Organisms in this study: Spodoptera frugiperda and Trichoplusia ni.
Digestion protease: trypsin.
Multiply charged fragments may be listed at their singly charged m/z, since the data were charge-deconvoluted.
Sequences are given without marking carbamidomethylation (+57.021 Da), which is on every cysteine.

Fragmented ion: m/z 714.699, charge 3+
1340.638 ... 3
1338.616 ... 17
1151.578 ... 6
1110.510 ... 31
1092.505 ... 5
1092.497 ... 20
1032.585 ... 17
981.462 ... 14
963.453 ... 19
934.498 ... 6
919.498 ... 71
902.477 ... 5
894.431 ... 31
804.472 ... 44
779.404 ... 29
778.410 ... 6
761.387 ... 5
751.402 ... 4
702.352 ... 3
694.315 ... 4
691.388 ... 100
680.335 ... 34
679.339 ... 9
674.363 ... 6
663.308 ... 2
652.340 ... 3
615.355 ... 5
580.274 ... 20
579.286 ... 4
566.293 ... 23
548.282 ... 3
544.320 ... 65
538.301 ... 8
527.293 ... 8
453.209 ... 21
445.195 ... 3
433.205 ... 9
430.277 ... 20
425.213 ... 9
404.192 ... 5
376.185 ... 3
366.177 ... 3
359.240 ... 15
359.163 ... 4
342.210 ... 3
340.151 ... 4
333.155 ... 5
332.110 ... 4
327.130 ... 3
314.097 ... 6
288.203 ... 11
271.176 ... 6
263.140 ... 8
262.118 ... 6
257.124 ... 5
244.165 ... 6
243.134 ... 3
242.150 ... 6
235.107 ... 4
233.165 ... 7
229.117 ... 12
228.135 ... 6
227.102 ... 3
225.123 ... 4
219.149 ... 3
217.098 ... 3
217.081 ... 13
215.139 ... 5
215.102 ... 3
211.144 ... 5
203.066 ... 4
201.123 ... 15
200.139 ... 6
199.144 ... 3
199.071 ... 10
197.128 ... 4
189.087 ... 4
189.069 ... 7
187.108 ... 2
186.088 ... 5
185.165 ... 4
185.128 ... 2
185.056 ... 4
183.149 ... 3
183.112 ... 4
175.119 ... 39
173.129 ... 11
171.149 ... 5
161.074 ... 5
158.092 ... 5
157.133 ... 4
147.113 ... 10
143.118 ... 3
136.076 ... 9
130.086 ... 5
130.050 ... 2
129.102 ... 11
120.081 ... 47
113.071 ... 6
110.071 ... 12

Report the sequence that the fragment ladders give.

The neutral mass calculated from the precursor m/z 714.699 and charge 3+ is 2141.075 Da.

y series, read from the C-terminus, starting from water plus a proton (19.018):
y1 175.119: +156.101 = R
y2 288.203: +113.084 = L/I
y3 359.240: +71.037 = A
y4 430.277: +71.037 = A
y5 544.320: +114.043 = N
y6 691.388: +147.068 = F
y7 804.472: +113.084 = L/I
y8 919.498: +115.026 = D
y9 1032.585: +113.087 = L/I
Remainder from the last y ion to MH+: 1109.50 = a gap of unknown composition

The b ions, taken from the N-terminus, build up from a proton (1.007):
b2 201.123: +200.116 = possibly L/I + S, or T + V
b4 453.209: +252.086 = possibly D + H
b5 566.293: +113.084 = L/I
b6 680.335: +114.042 = N
b7 779.404: +99.069 = V
b8 894.431: +115.027 = D
b9 981.462: +87.031 = S
b10 1110.510: +129.048 = E
b12 1338.616: +228.106 = possibly D + L/I, or E + V, or M + P

Together the steps give [200.116][252.086]LNVDSELDLFNAALR, with each open stretch written as its mass. L is written for L/I.

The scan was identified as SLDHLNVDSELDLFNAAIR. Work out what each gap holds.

Gap 200.116 -> SL (200.116)
Gap 252.086 -> DH (252.086)
Peptide mass: 2141.075 Da (calculated).

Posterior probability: 99%
What each peak is: immonium H = 110.071 | immonium F = 120.081 | internal AI-CO = 157.133 | y1-NH3+ = 158.092 | a2+ = 173.129 | y1+ = 175.119 | b2-H2O+ = 183.112 | internal DS-H2O = 185.056 | internal AI = 185.128 | internal NA = 186.088 | internal VD-CO = 187.108 | internal SE-CO = 189.087 | internal SE-H2O = 199.071 | internal LN-CO = 200.139 | b2+ = 201.123 | internal DS = 203.066 | internal VD = 215.102 | internal EL-CO = 215.139 | internal SE = 217.081 | internal EL-H2O = 225.123 | internal LN = 228.135 | internal LD = 229.117 | internal EL = 243.134 | internal NAA = 257.124 | internal FN = 262.118 | y2-NH3+ = 271.176 | y2+ = 288.203 | internal DSE-H2O = 314.097 | internal DSE = 332.110 | internal FNA = 333.155 | y3-NH3+ = 342.210 | y3+ = 359.240 | internal LDH = 366.177 | internal DLF = 376.185 | internal FNAA = 404.192 | a4+ = 425.213 | y4+ = 430.277 | internal DSEL = 445.195 | b4+ = 453.209 | y5-NH3+ = 527.293 | a5+ = 538.301 | y5+ = 544.320 | b5-H2O+ = 548.282 | b5+ = 566.293 | a6+ = 652.340 | b6-NH3+ = 663.308 | y6-NH3+ = 674.363 | b6+ = 680.335 | y6+ = 691.388 | a7+ = 751.402 | b7-H2O+ = 761.387 | b7+ = 779.404 | y7+ = 804.472 | b8+ = 894.431 | y8-NH3+ = 902.477 | y8+ = 919.498 | b9-H2O+ = 963.453 | b9+ = 981.462 | y9+ = 1032.585 | b10-H2O+ = 1092.497 | b10+ = 1110.510 | b12+ = 1338.616